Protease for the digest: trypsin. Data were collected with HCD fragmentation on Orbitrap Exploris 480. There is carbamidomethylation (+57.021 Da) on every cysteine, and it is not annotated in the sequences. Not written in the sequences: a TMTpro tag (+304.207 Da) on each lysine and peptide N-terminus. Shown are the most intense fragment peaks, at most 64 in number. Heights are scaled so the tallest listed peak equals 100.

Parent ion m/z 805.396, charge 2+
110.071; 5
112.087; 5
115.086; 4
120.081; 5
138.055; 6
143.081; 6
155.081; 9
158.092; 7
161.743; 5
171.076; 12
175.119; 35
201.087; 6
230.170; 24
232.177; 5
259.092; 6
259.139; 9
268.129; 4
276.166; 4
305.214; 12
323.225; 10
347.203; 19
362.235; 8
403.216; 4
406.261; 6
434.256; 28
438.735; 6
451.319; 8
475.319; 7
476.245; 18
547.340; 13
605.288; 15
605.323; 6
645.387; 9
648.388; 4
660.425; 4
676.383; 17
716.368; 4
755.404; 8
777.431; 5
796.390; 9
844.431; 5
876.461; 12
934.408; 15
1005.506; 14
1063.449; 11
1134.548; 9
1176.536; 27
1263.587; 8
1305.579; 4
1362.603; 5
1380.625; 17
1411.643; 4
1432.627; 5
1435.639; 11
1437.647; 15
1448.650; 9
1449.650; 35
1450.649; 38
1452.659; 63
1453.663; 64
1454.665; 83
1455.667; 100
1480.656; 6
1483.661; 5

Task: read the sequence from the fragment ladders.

The precursor ion (m/z 805.396, charge 2+) has a neutral mass of 1608.777 Da.

y series from the C-terminal end, starting value H2O + H+ (19.018):
y1 175.119: +156.101 = R
y2 276.166: +101.047 = T
y3 347.203: +71.037 = A
y4 476.245: +129.042 = E
y5 605.288: +129.043 = E
y(n) 934.408: +329.120 = a gap (residues unknown)
y(n) 1063.449: +129.041 = E
y(n) 1176.536: +113.087 = L/I
Step from the final y ion to the whole peptide (MH+): 433.25 = a gap consistent with E, after taking off the terminal +304.21

b ions: N-terminus first, starting mass one proton (1.007):
b1 434.256: +433.249 = a gap consistent with E, after taking off the terminal +304.21
b2 547.340: +113.084 = L/I
b3 676.383: +129.043 = E
b5 876.461: +200.078 = possibly A + E
b6 1005.506: +129.045 = E
b7 1134.548: +129.042 = E
b8 1263.587: +129.039 = E
What is left from the last b ion to MH+ less water: 328.19 = a gap (residues unknown)

The steps fix {433.249}LE{200.078}EEEATR, where a mass stands for residues that they leave open. I and L are not distinguished.

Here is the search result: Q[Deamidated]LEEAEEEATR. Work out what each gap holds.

433.249 = [TMTpro]-Q[Deamidated] (calculated 433.250)
200.078 = EA (calculated 200.080)
Total: 1608.780 Da calculated, 1608.777 Da from the precursor.

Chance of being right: 99%
Fragment ions: 112.087: Imm-R-NH3, 158.092: y1-NH3, 175.119: y1, 259.139: y2-NH3, 276.166: y2, 305.214: intact tag, 347.203: y3, 406.261: a1, 434.256: b1, 476.245: y4, 547.340: b2, 605.288: y5, 648.388: a3, 676.383: b3, 796.390: precursor-H2O++, 876.461: b5, 934.408: y8, 1005.506: b6, 1063.449: y9, 1134.548: b7, 1176.536: y10, 1263.587: b8